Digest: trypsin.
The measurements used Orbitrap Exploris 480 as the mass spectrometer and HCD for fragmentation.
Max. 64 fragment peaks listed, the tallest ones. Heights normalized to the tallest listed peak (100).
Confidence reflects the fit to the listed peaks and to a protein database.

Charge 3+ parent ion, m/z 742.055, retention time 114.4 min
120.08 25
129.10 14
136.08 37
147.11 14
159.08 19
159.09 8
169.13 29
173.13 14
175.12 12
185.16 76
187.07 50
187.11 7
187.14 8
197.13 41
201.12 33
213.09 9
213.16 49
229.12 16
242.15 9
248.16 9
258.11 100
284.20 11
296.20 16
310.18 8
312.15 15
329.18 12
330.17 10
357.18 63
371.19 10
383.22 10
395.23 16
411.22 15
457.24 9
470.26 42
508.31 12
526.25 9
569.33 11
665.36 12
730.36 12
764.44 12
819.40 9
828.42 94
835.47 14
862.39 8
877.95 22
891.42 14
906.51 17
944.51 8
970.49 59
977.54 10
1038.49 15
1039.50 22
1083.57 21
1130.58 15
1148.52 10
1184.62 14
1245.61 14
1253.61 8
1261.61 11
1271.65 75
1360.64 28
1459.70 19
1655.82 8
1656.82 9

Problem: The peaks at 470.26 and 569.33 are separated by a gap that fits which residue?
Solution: For a gap of 99.07, the match is valine (V), with residue mass 99.07.

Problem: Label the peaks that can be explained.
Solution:
ion	m/z
F immonium	120.08
y1-H2O	129.10
y1	147.11
a2	159.08
int VP-CO	169.13
b2	187.07
int VP	197.13
int AAV	242.15
y2	248.16
b3	258.11
int AVL	284.20
int VPV	296.20
a4	329.18
b4	357.18
y3	395.23
int PVVD	411.22
b5	470.26
y4	508.31
int PVVDD	526.25
b6	569.33
y13(2+)	730.36
y15-H2O(2+)	819.40
y15(2+)	828.42
y16(2+)	877.95
y8	944.51
y10	1130.58
y11	1245.61
y12	1360.64
y13	1459.70
y15	1655.82
y15+i	1656.82

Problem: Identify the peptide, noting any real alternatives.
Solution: DAAVLVPVVDDGEEAHVIFTK, probability 99%
Likely also present: LVSTLGDDILFYK [z=2] - b2 213.16, y2 310.18, y3 457.24, y8 970.49, y9 1083.57, y10 1184.62, y11 1271.65